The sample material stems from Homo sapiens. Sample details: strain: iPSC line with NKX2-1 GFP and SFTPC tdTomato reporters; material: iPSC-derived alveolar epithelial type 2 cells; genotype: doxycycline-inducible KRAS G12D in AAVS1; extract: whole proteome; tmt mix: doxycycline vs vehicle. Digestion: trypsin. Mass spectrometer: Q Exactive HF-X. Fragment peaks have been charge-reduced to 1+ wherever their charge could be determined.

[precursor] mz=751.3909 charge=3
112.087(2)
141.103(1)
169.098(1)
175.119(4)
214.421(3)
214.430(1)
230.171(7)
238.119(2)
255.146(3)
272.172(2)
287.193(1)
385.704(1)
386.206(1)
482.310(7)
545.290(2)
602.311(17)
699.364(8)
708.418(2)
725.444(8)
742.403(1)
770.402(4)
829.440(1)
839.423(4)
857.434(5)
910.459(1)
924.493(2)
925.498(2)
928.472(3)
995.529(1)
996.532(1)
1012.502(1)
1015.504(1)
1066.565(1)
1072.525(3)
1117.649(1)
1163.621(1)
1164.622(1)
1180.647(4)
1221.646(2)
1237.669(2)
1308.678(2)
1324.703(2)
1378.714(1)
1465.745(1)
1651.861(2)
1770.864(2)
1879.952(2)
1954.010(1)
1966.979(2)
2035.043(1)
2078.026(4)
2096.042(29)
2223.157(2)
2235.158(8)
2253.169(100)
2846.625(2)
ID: (tmt)-GSGGGGPASASGPAASESRPLPR
Match confidence: confident, 99%
Other contenders: none
Mods: a TMT 6/10/11-plex tag on the N-terminus; Formula: C90[13C]4H155N30[15N]O33; Precursor mass error: +0.0 ppm; Cleavages seen: 13 of 22; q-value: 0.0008; Taxon: Homo sapiens; Precursor neutral mass: 2251.151 Da
Peak assignments:
- imm(R-NH3), 112.087
- y1+, 175.119
- cleaved tag, 230.171
- y2-NH3+, 255.146
- y2+, 272.172
- b1+, 287.193
- y4+, 482.310
- b5+, 545.290
- b6+, 602.311
- b7+, 699.364
- y6-NH3+, 708.418
- y6+, 725.444
- a8+, 742.403
- b8+, 770.402
- a9+, 829.440
- b9-H2O+, 839.423
- b9+, 857.434
- b10-H2O+, 910.459
- y8-NH3+, 924.493
- y8-NH3+ iso1, 925.498
- b10+, 928.472
- y9-NH3+, 995.529
- y9-NH3+ iso1, 996.532
- b11+, 1015.504
- y10-NH3+, 1066.565
- b12+, 1072.525
- y11-NH3+, 1163.621
- y11-NH3+ iso1, 1164.622
- y11+, 1180.647
- y12+, 1237.669
- y13+, 1324.703
- y14-NH3+, 1378.714
- y15-NH3+, 1465.745
- b19+, 1770.864